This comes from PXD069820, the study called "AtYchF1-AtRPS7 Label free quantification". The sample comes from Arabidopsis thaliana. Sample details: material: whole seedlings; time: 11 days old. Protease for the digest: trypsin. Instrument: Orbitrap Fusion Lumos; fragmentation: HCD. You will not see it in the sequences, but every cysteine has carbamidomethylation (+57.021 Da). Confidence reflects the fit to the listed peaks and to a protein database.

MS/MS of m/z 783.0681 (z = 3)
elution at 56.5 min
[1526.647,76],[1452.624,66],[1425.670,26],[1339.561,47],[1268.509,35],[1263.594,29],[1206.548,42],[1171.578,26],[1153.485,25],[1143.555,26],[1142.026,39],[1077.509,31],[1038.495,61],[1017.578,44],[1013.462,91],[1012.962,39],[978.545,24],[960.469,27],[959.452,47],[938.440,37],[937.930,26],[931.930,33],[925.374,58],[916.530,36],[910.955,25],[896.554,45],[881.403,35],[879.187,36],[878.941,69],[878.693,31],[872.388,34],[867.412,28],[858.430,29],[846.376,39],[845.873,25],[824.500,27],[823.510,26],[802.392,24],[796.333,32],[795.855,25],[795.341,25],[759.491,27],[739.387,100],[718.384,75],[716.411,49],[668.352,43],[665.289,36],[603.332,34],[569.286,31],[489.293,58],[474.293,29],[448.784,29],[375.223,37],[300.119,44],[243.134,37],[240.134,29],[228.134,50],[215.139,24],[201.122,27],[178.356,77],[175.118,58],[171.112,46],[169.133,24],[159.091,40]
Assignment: NLHGFVAPSDYETSLIEVVEK - 0.99
Molecular formula: C106H163N25O35
Calculated mass: 2346.1743 Da
Share of listed intensity explained: 22%
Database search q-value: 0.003
Cleavage: one end was not made by the enzyme
Residues whose order the peaks leave open: N1-L2, H3-F5, P8-D10, Y11-E12, S14-L15, V19-K21
Identified fragments: 228.134 b2+ | 300.119 internal-PSD | 375.223 y3+ | 474.293 y4+ | 569.286 b5+ | 603.332 y5+ | 668.352 b6+ | 716.411 y6+ | 739.387 b7+ | 916.530 y8+ | 1017.578 y9+ | 1038.495 b10+